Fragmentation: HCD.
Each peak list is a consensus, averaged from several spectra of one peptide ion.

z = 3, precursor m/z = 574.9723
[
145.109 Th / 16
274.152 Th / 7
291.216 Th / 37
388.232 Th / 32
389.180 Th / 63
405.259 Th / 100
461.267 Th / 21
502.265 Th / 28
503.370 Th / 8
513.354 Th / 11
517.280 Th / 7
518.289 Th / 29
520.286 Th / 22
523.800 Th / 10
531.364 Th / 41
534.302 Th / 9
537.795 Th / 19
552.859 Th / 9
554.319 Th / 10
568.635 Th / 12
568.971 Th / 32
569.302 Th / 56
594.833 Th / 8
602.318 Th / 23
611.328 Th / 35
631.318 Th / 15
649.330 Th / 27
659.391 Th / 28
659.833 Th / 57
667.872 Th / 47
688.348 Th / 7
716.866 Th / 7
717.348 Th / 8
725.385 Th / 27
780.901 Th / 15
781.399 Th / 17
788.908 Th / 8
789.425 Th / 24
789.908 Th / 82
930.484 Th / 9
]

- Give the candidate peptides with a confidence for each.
  [iTRAQ4plex]-EDLWNK[iTRAQ4plex]EDNK[iTRAQ4plex] (99%)

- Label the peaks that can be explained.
  145.109 -> whole tag | 274.152 -> b1 | 291.216 -> y1 | 388.232 -> y2-17 | 389.180 -> b2 | 405.259 -> y2 | 461.267 -> y5(2+) | 502.265 -> b3 | 517.280 -> internal K[iTRAQ4plex]ED | 518.289 -> y6(2+) | 520.286 -> y3 | 537.795 -> b6(2+) | 568.971 -> prec-18(3+) | 569.302 -> prec-17(3+) | 602.318 -> b7(2+) | 611.328 -> y7(2+) | 631.318 -> y4-18 | 649.330 -> y4 | 659.833 -> b8(2+) | 667.872 -> y8(2+) | 688.348 -> b4 | 725.385 -> y9(2+)

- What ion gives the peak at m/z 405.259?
  The m/z 405.259 peak is y2, meaning the last 2 residues (NK), charge 1+.

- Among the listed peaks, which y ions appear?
  y1, y2, y3, y4, y5, y6, y7, y8 and y9.

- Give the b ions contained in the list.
  b1, b2, b3, b4, b6, b7 and b8.